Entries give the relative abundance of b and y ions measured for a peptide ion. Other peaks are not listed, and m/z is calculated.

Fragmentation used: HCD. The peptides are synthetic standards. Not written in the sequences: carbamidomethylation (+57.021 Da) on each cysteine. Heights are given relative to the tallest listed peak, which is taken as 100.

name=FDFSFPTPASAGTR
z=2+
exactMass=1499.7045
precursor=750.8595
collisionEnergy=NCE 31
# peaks
[263.103,14] "b2"
[330.177,3] "y7++"
[410.171,6] "b3"
[429.227,2] "y9++"
[491.257,2] "y5"
[497.203,4] "b4"
[502.762,3] "y10++"
[644.271,2] "b5"
[659.347,14] "y7"
[760.395,5] "y8"
[857.448,100] "y9"
[1004.516,11] "y10"
[1091.548,10] "y11"
[1238.616,2] "y12"

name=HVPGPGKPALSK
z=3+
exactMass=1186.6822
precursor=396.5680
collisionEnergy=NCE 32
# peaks
[147.113,20] "y1"
[234.145,36] "y2"
[237.135,100] "b2"
[258.163,26] "y5++"
[347.229,19] "y3"
[391.209,32] "b4"
[399.248,24] "y8++"
[418.266,18] "y4"
[421.238,3] "b9++"
[427.758,15] "y9++"
[476.285,22] "y10++"
[488.262,1] "b5"
[515.319,70] "y5"
[545.283,8] "b6"
[643.414,4] "y6"
[700.435,11] "y7"
[797.488,8] "y8"
[854.509,12] "y9"

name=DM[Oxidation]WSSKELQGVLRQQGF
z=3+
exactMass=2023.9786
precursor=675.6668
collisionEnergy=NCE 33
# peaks
[166.086,79] "y1"
[223.108,31] "y2"
[263.070,100] "b2"
[351.166,4] "y3"
[440.679,5] "b7++"
[449.149,15] "b3"
[479.225,14] "y4"
[536.181,8] "b4"
[589.761,4] "b10++"
[635.326,33] "y5"
[701.894,5] "y12++"
[745.410,13] "y13++"
[748.410,69] "y6"
[788.926,20] "y14++"
[847.478,14] "y7"
[880.351,14] "b7"
[881.965,25] "y15++"
[901.946,3] "b15++"
[904.500,79] "y8"
[930.457,4] "b16++"
[993.435,5] "b8"
[1032.558,24] "y9"
[1145.643,10] "y10"
[1178.515,3] "b10"
[1274.685,5] "y11"